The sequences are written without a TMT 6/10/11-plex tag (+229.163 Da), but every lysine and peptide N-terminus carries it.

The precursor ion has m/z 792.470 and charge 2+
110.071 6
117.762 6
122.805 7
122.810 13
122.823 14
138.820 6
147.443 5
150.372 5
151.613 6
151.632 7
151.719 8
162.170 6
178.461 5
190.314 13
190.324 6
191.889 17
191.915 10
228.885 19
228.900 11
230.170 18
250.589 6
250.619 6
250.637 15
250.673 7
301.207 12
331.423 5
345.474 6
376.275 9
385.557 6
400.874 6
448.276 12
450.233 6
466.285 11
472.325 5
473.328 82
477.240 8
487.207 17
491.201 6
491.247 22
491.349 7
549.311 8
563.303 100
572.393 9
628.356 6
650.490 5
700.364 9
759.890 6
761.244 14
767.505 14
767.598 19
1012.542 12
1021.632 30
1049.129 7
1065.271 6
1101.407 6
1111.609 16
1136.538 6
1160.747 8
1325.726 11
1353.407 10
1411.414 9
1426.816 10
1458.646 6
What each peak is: 563.303 -> b3, 473.328 -> y2, 1021.632 -> y7, 230.170 -> intact tag, 1111.609 -> b8, 448.276 -> b2, 1012.542 -> b7, 301.207 -> b1, 376.275 -> y1, 700.364 -> b4, 572.393 -> y3, 110.071 -> H immonium, 450.233 -> b6++
Rank 1: AFN[+0.9840]HAQIVPK - 0.99
Molecular formula: C68[13C]8H120N16[15N]2O18; Bonds covered: 8 of 9; Observed mass: 1582.925 Da; Order taken from the database: A5-Q6

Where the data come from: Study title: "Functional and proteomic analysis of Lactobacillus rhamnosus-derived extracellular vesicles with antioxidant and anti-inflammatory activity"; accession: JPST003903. The sample was prepared from Lacticaseibacillus rhamnosus. Experimental condition: strain: BS-Pro-8 (KCTC 15876BP); material: bacterial vesicles (extracellular vesicles and cell-derived vesicles, pooled); method: TMT 6-plex, nano-LC C18, Orbitrap Exploris 480; tmt channels: extracellular vesicles and cell-derived vesicles. Peptides were produced with trypsin as the protease. The peptide ions were fragmented by HCD.